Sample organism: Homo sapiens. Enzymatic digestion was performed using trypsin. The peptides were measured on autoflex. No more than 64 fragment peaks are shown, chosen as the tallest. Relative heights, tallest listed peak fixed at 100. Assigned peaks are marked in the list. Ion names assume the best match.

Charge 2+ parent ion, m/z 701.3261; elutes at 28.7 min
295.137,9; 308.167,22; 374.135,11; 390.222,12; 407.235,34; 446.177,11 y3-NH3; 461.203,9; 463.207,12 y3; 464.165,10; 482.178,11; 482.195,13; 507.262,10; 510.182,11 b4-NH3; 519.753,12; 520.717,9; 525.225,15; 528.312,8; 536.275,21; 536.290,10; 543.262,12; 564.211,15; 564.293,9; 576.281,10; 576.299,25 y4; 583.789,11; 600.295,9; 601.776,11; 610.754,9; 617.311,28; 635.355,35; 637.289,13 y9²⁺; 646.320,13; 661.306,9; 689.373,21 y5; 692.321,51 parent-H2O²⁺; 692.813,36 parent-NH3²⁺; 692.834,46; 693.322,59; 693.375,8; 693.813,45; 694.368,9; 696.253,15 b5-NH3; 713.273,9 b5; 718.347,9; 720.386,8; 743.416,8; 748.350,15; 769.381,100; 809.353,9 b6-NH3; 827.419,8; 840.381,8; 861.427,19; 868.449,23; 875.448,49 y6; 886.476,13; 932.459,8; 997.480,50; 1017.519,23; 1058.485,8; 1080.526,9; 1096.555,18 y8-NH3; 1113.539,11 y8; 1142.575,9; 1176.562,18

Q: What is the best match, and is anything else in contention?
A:
1) QC[Carbamidomethyl]THWLIQC[Carbamidomethyl]R 99%

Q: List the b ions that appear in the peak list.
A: b5.

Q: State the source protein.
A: Proto-oncogene vav (VAV1, P15498), residues 6 to 15.

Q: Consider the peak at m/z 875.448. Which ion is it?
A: What appears at m/z 875.448 is y6, namely the last 6 residues (WLIQCR), charge 1+.

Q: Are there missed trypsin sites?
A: There are none.